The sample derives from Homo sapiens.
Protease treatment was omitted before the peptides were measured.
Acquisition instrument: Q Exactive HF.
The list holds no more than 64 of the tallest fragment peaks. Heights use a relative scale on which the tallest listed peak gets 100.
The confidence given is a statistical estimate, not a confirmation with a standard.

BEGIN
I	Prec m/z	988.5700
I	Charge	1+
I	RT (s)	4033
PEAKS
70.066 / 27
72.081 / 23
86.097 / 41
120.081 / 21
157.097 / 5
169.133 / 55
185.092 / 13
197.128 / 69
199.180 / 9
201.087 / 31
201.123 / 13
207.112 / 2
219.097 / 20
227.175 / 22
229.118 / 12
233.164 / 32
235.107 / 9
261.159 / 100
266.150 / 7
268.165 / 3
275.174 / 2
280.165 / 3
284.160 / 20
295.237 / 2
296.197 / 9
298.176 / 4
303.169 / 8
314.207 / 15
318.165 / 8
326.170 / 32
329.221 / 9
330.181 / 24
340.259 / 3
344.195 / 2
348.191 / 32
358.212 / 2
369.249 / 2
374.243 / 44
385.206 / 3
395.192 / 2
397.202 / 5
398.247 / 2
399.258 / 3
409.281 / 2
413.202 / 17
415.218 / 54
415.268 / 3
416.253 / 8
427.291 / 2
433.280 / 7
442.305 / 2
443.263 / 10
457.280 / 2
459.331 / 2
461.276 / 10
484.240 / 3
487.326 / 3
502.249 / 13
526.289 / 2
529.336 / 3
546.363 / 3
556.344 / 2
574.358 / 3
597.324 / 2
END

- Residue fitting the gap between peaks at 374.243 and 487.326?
  A difference of 113.083 is observed; it matches leucine or isoleucine (L/I), residue mass 113.084.

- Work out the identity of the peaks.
  219.10 → y2
318.17 → y3
415.22 → y4
502.25 → y5
261.16 → b2
374.24 → b3
487.33 → b4
574.36 → b5
201.09 → y2-H2O
484.24 → y5-H2O
597.32 → y6-H2O
556.34 → b5-H2O
233.16 → a2
459.33 → a4
546.36 → a5
157.10 → SP-CO internal
169.13 → PV-CO internal
185.09 → SP internal
197.13 → PV internal
199.18 → LL-CO internal
201.12 → LS internal
227.18 → LL internal
229.12 → VE internal
266.15 → SPV-H2O internal
280.17 → LSP-H2O internal
284.16 → SPV internal
296.20 → LLS-H2O internal
298.18 → LSP internal
314.21 → LLS internal
326.17 → PVE internal
340.26 → LLL internal
413.20 → SPVE internal
427.29 → LLLS internal
70.07 → Imm-P
72.08 → Imm-V
86.10 → Imm-L/I
120.08 → Imm-F

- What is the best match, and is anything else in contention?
  FLLLSPVEA (prob. 0.99)

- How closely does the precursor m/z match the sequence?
  Using the theoretical m/z of 988.5714, one obtains an error of -1.4 ppm.

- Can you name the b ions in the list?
  b2, b3, b4 and b5.